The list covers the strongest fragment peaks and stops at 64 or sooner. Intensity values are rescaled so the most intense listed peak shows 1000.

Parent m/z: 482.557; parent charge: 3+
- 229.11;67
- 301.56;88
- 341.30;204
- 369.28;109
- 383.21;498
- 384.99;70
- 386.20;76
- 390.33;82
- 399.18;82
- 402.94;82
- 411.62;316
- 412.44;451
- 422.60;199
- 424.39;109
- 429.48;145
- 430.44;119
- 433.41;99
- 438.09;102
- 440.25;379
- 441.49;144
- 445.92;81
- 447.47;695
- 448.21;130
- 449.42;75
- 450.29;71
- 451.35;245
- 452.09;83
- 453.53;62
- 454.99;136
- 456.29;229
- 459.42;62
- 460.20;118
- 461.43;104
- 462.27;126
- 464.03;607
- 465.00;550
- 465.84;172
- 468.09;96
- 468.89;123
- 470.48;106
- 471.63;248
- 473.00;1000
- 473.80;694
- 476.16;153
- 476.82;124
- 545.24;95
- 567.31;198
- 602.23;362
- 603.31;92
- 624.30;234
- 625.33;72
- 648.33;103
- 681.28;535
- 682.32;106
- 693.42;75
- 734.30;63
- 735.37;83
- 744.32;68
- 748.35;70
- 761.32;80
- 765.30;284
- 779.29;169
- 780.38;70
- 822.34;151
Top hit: HAPAPAGYGGGDYGR
Certainty: secure
Other possibilities: none found
Modified residues: none | Monoisotopic mass: 1444.6484 Da | Matched intensity: 35% | Backbone bonds with an ion: 6 of 14 | Precursor neutral mass: 1444.649 Da
Interpreted peaks: 567.31 = y5+, 624.30 = y6+, 681.28 = y7+, 341.30 = y7++, 422.60 = y8++, 451.35 = y9++, 545.24 = b6+, 602.23 = b7+, 301.56 = b7++, 765.30 = b8+, 383.21 = b8++, 822.34 = b9+, 411.62 = b9++, 440.25 = b10++, 468.89 = b11++, 476.82 = precursor-H2O+++, 603.31 = b7+ isotope, 625.33 = y6+ isotope, 682.32 = y7+ isotope

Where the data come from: The digestion used trypsin. Fragmentation type: CID. Fragment tolerance: 0.5 m/z.